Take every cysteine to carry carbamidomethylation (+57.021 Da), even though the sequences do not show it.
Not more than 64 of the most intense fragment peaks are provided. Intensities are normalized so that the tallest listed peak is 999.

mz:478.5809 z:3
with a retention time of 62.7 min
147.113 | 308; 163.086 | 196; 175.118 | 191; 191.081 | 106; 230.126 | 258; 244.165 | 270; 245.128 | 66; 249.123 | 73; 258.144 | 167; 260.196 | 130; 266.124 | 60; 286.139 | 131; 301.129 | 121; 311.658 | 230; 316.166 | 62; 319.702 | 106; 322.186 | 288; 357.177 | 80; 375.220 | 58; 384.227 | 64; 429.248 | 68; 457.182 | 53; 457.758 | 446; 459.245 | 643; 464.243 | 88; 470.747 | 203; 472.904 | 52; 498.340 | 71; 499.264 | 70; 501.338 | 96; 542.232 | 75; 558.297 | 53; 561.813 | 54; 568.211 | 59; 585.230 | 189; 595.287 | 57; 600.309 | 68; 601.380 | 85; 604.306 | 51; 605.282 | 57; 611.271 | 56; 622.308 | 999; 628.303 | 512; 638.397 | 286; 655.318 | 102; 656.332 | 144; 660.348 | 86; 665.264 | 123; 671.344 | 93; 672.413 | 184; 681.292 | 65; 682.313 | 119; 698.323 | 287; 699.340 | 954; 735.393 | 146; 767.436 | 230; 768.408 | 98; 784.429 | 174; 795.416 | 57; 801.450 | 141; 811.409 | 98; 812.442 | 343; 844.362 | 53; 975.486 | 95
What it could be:
#1 (+43.01)-AIRDEAIYHFR, probability 0.99
Elemental formula: C64H96N20O18 | Calculated mass: 1432.7211 Da | Error: -0.2 ppm | Cleavages seen: 8 of 10 | Species: Homo sapiens | Measured neutral mass: 1432.721 Da
What each peak is: y1 +R (175.118), y2 +F (322.186), y3 +H (459.245), y3++ (230.126), y4 +Y (622.308), y4++ (311.658), y5 +I (735.393), y10++ (660.348), b4 (499.264), b5 +E (628.303), b6 +A (699.340), b8 +IY (975.486), y4-NH3 (605.282), y9-NH3++ (595.287), b5-NH3 (611.271), b6-NH3 (682.313), a5 (600.309), a6 (671.344), p-NH3+++ (472.904), YH internal (301.129)

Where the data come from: The sample under study is from Homo sapiens. Recorded for this sample: strain: NB4; material: cells; medium: RPMI-1640; method: label-free nanoLC-MS/MS, Q Exactive, Top10 HCD. Protease used: trypsin. Ion dissociation was performed by HCD.